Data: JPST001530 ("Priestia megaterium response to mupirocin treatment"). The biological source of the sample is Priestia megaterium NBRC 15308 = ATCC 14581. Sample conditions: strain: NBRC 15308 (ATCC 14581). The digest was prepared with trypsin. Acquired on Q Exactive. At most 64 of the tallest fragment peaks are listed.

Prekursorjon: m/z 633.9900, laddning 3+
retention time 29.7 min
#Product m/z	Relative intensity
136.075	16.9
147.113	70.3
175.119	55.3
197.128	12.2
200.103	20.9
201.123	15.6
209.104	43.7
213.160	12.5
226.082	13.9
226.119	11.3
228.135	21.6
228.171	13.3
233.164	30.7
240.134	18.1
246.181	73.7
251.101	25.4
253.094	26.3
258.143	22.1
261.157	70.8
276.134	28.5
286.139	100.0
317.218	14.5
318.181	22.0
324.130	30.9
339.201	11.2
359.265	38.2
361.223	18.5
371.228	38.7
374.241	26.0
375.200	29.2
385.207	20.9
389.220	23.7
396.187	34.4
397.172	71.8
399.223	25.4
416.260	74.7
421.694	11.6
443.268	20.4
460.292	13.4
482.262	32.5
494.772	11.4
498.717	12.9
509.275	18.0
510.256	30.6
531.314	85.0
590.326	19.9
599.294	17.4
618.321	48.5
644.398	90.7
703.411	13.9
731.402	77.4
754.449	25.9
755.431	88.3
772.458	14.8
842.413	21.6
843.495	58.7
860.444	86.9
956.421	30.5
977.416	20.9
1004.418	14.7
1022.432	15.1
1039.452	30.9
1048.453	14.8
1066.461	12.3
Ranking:
  FKAHDENNTAQLGDIVK, 99%
Modifications: none
Formula: C82H130N24O28
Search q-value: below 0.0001
Protein: Small ribosomal subunit protein uS17 (rpsQ, A0A0B6AIF5)
Residues: 46-62
Residues the ladder does not order: F1-D5, E6-N7, G13-D14
Annotated peaks:
* 147.113 = y1
* 246.181 = y2
* 359.265 = y3
* 531.314 = y5
* 644.398 = y6
* 772.458 = y7
* 843.495 = y8
* 599.294 = b5
* 421.694 = b7^2
* 956.421 = b8
* 228.171 = y2-H2O
* 754.449 = y7-H2O
* 755.431 = y7-NH3
* 1039.452 = b9-H2O
* 286.139 = int. LGD
* 324.130 = int. AHD
* 385.207 = int. GDIV
* 399.223 = int. LGDI